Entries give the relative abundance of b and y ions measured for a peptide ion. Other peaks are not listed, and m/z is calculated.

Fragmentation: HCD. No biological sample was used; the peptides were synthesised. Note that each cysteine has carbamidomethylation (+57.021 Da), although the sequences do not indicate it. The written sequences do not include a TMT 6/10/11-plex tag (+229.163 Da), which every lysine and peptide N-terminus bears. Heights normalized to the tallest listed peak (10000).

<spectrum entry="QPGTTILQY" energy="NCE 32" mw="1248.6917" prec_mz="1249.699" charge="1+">
<productMz>310.14 358.23 455.28 512.30 613.35 714.40 827.48 892.48 940.57 1068.63</productMz>
<I>200 10000 400 900 2100 5498 5298 4099 4099 2600</I>
<ion>"y2" "b1" "b2" "b3" "b4" "b5" "b6" "y8" "b7" "b8"</ion>
</spectrum>

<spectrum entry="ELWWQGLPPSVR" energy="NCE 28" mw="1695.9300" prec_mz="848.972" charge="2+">
<productMz>359.21 472.30 555.32 658.38 972.51 1039.57 1142.62 1338.73</productMz>
<I>2500 2500 10000 2500 2500 2500 5000 2500</I>
<ion>"b1" "b2" "y5" "b3" "b5" "y9" "b7" "y11"</ion>
</spectrum>

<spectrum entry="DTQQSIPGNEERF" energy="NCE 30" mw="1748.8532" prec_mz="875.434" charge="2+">
<productMz>322.19 345.20 446.24 451.23 574.30 580.27 694.32 702.36 751.34 789.39 792.89 848.39 902.48 961.47 999.53 1048.51 1056.55 1170.60 1176.56 1299.64 1304.62 1405.67 1428.68</productMz>
<I>2000 3799 1300 3401 1801 300 200 2300 500 5098 2900 10000 7998 900 100 1500 200 300 900 900 700 1600 400</I>
<ion>"y2" "b1" "b2" "y3" "b3" "y4" "y5" "b4" "y6" "b5" "b12^2+" "y7" "b6" "y8" "b7" "y9" "b8" "b9" "y10" "b10" "y11" "y12" "b11"</ion>
</spectrum>

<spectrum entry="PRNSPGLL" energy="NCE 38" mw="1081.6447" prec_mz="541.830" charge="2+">
<productMz>132.10 245.19 302.21 342.70 391.23 399.26 419.74 476.28 483.32 486.29 597.37 684.40 756.44 838.47 951.56</productMz>
<I>3000 2100 200 4099 700 2700 10000 8301 400 800 500 1100 100 3999 900</I>
<ion>"y1" "y2" "y3" "b4^2+" "b5^2+" "y4" "b6^2+" "b7^2+" "b2" "y5" "b3" "b4" "y7" "b6" "b7"</ion>
</spectrum>

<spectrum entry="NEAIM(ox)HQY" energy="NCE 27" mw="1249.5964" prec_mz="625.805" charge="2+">
<productMz>310.14 344.21 447.20 471.24 473.26 535.27 544.29 657.38 707.32 778.36 804.41 941.47</productMz>
<I>1300 100 1600 2300 400 10000 1600 2200 100 100 3000 2100</I>
<ion>"y2" "b1" "y3" "b6^2+" "b2" "b7^2+" "b3" "b4" "y5" "y6" "b5" "b6"</ion>
</spectrum>

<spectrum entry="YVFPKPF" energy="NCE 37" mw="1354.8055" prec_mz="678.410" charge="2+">
<productMz>263.14 393.23 492.30 547.34 620.40 639.37 717.45 864.52 963.59 1093.68</productMz>
<I>1000 6201 7402 6299 900 7300 10000 5400 2300 300</I>
<ion>"y2" "b1" "b2" "b5^2+" "y3" "b3" "y4" "y5" "y6" "b5"</ion>
</spectrum>

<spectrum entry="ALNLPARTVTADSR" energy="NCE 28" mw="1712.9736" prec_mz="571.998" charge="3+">
<productMz>175.12 262.15 301.21 483.31 528.33 641.42 669.41 726.92 770.44</productMz>
<I>200 10000 100 200 200 200 100 7402 100</I>
<ion>"y1" "y2" "b1" "b7^2+" "b3" "b4" "b11^2+" "b12^2+" "b13^2+"</ion>
</spectrum>

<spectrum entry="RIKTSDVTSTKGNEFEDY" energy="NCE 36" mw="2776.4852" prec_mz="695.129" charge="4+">
<productMz>182.08 297.11 386.27 387.24 420.27 453.95 482.96 580.36 629.90 635.73 654.74 680.42 692.75 723.94 735.77 774.46 784.79 827.80 866.14</productMz>
<I>4800 3301 400 4700 300 1300 400 7202 800 2800 1899 1000 6299 500 10000 400 2400 1600 2300</I>
<ion>"y1" "y2" "b1" "b6^3+" "b7^3+" "b8^3+" "b9^3+" "b6^2+" "b7^2+" "b11^3+" "b12^3+" "b8^2+" "b13^3+" "b9^2+" "b14^3+" "b10^2+" "b15^3+" "b16^3+" "b17^3+"</ion>
</spectrum>

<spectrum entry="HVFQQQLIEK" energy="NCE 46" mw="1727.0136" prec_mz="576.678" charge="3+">
<productMz>184.12 233.65 307.19 367.23 371.22 376.28 435.25 466.30 505.32 613.37 618.40 731.49 741.42 859.55 869.48 997.54</productMz>
<I>300 400 500 10000 1400 3401 400 7900 4500 4199 2700 900 2000 100 600 200</I>
<ion>"b1^2+" "b2^2+" "b3^2+" "b1" "b4^2+" "y1" "b5^2+" "b2" "y2" "b3" "y3" "y4" "b4" "y5" "b5" "b6"</ion>
</spectrum>

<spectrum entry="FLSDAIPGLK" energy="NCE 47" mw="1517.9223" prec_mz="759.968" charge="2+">
<productMz>376.28 377.24 489.36 490.32 546.38 577.35 643.43 692.38 756.52 763.42 827.56 876.50</productMz>
<I>2900 5498 600 1700 1100 800 5098 10000 200 2700 100 400</I>
<ion>"y1" "b1" "y2" "b2" "y3" "b3" "y4" "b4" "y5" "b5" "y6" "b6"</ion>
</spectrum>

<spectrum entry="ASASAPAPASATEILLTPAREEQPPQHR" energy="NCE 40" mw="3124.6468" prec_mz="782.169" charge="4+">
<productMz>175.12 301.21 312.18 388.24 440.24 459.28 537.29 546.31 588.80 617.35 634.34 672.84 714.40 723.37 762.40 779.91 785.44 836.45 882.49 891.44 892.99 953.53 957.51 1008.04 1020.49 1040.56 1043.56 1087.07 1111.59 1122.59 1171.12 1206.64 1341.68 1344.68 1454.77</productMz>
<I>3101 900 500 1200 100 1899 500 5698 100 10000 2200 700 1400 600 1000 1200 6802 1300 200 400 1100 400 600 800 600 200 300 700 100 400 700 200 200 100 100</I>
<ion>"y1" "b1" "y2" "b2" "y3" "b3" "y4" "b4" "y9^2+" "b5" "y5" "y11^2+" "b6" "y12^2+" "y6" "y13^2+" "b7" "y14^2+" "b8" "y7" "y15^2+" "b9" "y16^2+" "y17^2+" "y8" "b10" "y18^2+" "y19^2+" "b11" "y20^2+" "y21^2+" "y22^2+" "b13" "y11" "b14"</ion>
</spectrum>

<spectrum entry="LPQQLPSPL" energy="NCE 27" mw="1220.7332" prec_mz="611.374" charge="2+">
<productMz>229.15 316.19 343.25 413.24 526.32 568.37 696.42 809.51 993.59</productMz>
<I>10000 500 700 4500 400 400 2200 8398 3401</I>
<ion>"y2" "y3" "b1" "y4" "y5" "b3" "b4" "b5" "b7"</ion>
</spectrum>

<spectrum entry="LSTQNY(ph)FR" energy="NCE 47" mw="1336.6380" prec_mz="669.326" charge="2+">
<productMz>175.12 322.19 343.25 430.29 531.33 565.22 659.39 679.26 773.44 908.37 995.40</productMz>
<I>10000 2300 5298 4900 3101 1100 3601 1000 3201 500 1100</I>
<ion>"y1" "y2" "b1" "b2" "b3" "y3" "b4" "y4" "b5" "y6" "y7"</ion>
</spectrum>